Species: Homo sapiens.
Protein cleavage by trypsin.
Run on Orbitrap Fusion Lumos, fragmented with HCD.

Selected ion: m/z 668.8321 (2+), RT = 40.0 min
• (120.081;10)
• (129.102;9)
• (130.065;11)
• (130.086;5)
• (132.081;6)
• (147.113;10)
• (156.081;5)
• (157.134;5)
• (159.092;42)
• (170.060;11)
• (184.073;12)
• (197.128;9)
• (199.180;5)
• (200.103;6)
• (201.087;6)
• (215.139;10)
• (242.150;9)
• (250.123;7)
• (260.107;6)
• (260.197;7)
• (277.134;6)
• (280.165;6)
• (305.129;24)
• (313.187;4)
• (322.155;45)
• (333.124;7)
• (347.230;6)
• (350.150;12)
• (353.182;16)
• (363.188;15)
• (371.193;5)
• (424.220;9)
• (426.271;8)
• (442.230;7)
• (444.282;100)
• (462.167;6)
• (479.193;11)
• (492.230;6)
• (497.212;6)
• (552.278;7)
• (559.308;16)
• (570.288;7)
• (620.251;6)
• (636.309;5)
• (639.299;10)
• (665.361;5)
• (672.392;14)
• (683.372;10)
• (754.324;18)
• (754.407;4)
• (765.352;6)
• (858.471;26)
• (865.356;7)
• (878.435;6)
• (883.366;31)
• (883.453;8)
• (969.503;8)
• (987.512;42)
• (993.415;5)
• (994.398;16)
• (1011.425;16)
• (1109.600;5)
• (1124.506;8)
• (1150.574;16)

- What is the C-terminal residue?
  K (lysine).

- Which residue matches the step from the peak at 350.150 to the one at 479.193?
  Here the gap is 129.043, a match for glutamate (E) with its residue mass of 129.043.

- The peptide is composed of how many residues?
  Residue count: 10.

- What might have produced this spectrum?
  #1 WYEWLDPSIK 99%

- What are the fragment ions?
  y1-H2O = 129.102, y1-NH3 = 130.086, y1 = 147.113, imm W = 159.092, y2 = 260.197, a2 = 322.155, y3 = 347.230, b2 = 350.150, y4-H2O = 426.271, y4 = 444.282, b3 = 479.193, y5 = 559.308, y6 = 672.392, y7 = 858.471, y8-H2O = 969.503, y8 = 987.512, y9 = 1150.574
Likely co-fragmented peptide: ELQAQIAELQEDFESEK (3+), giving y3 = 363.188, b3 = 371.193, b4 = 442.230, y4 = 492.230, b5 = 570.288, y5 = 639.299, b6 = 683.372, y6 = 754.324, b7 = 754.407, y7 = 883.366, b8 = 883.453, y8 = 1011.425, y9 = 1124.506